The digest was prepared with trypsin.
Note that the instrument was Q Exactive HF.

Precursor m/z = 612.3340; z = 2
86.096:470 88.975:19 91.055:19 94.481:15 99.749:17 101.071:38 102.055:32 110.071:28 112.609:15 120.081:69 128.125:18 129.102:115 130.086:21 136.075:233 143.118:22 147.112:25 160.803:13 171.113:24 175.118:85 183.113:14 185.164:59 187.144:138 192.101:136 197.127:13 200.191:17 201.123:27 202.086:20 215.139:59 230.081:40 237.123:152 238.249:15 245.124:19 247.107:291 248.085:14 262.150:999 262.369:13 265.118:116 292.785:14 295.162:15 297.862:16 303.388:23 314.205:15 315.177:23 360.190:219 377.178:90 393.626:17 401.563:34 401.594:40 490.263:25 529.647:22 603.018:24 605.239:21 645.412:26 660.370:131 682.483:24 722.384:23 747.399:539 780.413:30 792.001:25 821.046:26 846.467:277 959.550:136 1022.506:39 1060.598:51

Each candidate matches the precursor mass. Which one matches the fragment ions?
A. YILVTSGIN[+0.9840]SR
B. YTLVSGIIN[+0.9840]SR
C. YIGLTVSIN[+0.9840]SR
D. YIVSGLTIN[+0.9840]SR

Pick B, YTLVSGIIN[+0.9840]SR.

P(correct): 99%
Matched peaks: y1 (175.118); y2 (262.150); y3 (377.178); y4 (490.263); y6 (660.370); y7 (747.399); y8 (846.467); y9 (959.550); y10 (1060.598); b2 (265.118); y2-NH3 (245.124); b2-H2O (247.107); b3-H2O (360.190); a2 (237.123); int. GI-CO (143.118); int. GI (171.113); int. TL-CO (187.144); int. TL-H2O (197.127); int. TL (215.139); int. TLV (314.205); Imm-L/I (86.096); Imm-Y (136.075)